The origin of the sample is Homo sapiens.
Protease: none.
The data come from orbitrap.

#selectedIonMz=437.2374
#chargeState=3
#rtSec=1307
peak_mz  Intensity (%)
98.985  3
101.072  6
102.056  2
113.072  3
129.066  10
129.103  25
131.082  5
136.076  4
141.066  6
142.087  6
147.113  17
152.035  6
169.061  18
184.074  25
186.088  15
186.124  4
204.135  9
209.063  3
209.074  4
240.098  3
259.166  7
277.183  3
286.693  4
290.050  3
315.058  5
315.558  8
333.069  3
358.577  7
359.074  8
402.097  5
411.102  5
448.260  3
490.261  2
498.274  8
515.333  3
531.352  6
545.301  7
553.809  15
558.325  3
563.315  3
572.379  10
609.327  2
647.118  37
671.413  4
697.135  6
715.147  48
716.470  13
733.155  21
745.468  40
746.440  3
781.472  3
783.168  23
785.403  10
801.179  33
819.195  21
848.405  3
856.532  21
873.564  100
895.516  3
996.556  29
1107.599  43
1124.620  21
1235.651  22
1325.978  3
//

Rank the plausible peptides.
GQQTNLDRHLK
Conf.: 99%

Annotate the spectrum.
immonium Q at 101.072, y1-H2O+ at 129.103, y1+ at 147.113, b2-NH3+ at 169.061, b2+ at 186.088, y4++ at 277.183, y7++ at 448.260, y9-H2O++ at 553.809, y6+ at 781.472, y7+ at 895.516, y8+ at 996.556, y9-NH3+ at 1107.599, y9+ at 1124.620, y10-NH3+ at 1235.651
Likely co-fragmented peptide: GTGKTLIGK/2 at m/z 437.77, with y2+ at 204.135, y5+ at 531.352, b6+ at 558.325, b7+ at 671.413, y7+ at 716.470